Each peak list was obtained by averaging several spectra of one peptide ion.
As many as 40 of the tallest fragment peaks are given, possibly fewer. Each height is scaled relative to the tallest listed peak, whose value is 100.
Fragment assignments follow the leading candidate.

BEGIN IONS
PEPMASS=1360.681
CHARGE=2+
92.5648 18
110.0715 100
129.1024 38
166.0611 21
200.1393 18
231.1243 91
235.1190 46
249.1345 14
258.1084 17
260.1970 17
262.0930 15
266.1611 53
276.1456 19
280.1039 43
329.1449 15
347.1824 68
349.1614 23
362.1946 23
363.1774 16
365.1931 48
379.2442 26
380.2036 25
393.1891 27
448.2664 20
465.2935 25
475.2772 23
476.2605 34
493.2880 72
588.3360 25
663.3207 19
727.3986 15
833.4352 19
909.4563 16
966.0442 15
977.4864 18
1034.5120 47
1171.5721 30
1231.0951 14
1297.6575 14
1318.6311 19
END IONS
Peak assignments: y2 260.1970, y5 588.3360, y8 833.4352, y10 977.4864, y11 1034.5120, y12 1171.5721, y13 1318.6311, b2 266.1611, b3 380.2036, b4 493.2880, b6 727.3986, b23^2 1231.0951, y1-18 129.1024, b2-17 249.1345, b3-18 362.1946, b3-17 363.1774, b4-18 475.2772, b4-17 476.2605, a4 465.2935, PH internal 235.1190, QE internal 258.1084, AQE internal 329.1449, HNL internal 365.1931, imm(H) 110.0715
Proposed sequence: KHNLPHN[Deamidated]SLNFVFHGGSGSTAQEIK (confidence 55%) / KHNLPHNSLN[Deamidated]FVFHGGSGSTAQEIK (confidence 30%)
Source protein: Fructose-bisphosphate aldolase class 2 (fbaA, P0AB71) | Protein's organism: Escherichia coli

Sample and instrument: The sample analysed here came from Escherichia coli. The technique used to fragment the peptides was HCD.